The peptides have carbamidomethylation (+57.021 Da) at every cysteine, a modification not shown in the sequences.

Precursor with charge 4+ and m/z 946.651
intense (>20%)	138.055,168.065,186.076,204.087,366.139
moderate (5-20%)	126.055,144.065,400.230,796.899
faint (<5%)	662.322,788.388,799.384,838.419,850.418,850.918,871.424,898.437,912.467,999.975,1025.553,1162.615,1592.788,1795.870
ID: N[+2190.7932]STQHIIHFDQPR (90%)
PTMs: an N-glycan of composition HexNAc6Hex6 on N1
Calculated monoisotopic mass: 3782.5787 Da
Share of listed intensity explained: 91%
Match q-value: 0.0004
Protein: Neprilysin (Mme, Q61391)
Position in protein: 211-223
Neutral mass: 3782.575 Da
Fragment ions:
| m/z | ion |
|---|---|
| 138.055 | HexNAc fragment oxonium |
| 144.065 | HexNAc fragment oxonium |
| 168.065 | HexNAc-2H2O oxonium |
| 186.076 | HexNAc-H2O oxonium |
| 204.087 | HexNAc oxonium |
| 366.139 | HexHexNAc oxonium |
| 400.230 | y3 |
| 662.322 | y5 |
| 796.899 | Y0^2 |
| 799.384 | y6 |
| 898.437 | Y1^2 |
| 912.467 | y7 |
| 999.975 | Y2^2 |
| 1025.553 | y8 |
| 1162.615 | y9 |
| 1592.788 | Y0 |
| 1795.870 | Y1 |

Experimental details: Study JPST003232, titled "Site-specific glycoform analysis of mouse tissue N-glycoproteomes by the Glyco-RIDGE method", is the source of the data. Source organism: Mus musculus. Recorded for this sample: material: kidney. Digestion protease: trypsin. Instrument used: LTQ Orbitrap Velos.